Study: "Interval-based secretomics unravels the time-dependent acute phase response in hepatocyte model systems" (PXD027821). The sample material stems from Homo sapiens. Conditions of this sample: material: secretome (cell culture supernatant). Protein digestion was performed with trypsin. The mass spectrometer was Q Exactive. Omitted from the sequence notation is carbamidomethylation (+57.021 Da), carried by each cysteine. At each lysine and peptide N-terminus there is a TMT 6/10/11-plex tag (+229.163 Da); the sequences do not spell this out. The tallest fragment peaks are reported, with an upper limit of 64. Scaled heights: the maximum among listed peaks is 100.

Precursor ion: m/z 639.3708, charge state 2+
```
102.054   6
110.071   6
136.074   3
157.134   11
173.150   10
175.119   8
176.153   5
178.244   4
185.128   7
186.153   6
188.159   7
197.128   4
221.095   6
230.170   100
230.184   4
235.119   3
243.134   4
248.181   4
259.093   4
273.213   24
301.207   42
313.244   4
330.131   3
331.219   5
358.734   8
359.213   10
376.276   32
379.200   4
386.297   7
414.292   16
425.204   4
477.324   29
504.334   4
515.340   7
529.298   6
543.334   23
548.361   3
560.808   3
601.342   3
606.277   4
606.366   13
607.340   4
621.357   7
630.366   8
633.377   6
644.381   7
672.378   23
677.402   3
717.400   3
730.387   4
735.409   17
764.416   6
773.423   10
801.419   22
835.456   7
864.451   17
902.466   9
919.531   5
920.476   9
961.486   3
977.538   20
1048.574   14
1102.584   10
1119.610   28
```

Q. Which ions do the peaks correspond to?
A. E immonium at 102.05, intact tag at 230.17, LE internal at 243.13, EE internal at 259.09, a1 at 273.21, b1 at 301.21, y1 at 376.28, a2 at 386.30, b2 at 414.29, y2 at 477.32, a3 at 515.34, b3 at 543.33, y3 at 606.37, p-H2O++ at 630.37, a4 at 644.38, b4 at 672.38, y4-H2O at 717.40, y4 at 735.41, a5 at 773.42, b5 at 801.42, y5 at 864.45, b6 at 902.47, y6 at 977.54

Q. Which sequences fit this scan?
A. ALEEETK, probability 99%

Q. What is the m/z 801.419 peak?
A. For m/z 801.419, the assignment is b5: the first 5 residues (ALEEE), charge 1+.

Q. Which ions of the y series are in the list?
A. y1, y2, y3, y4, y5 and y6.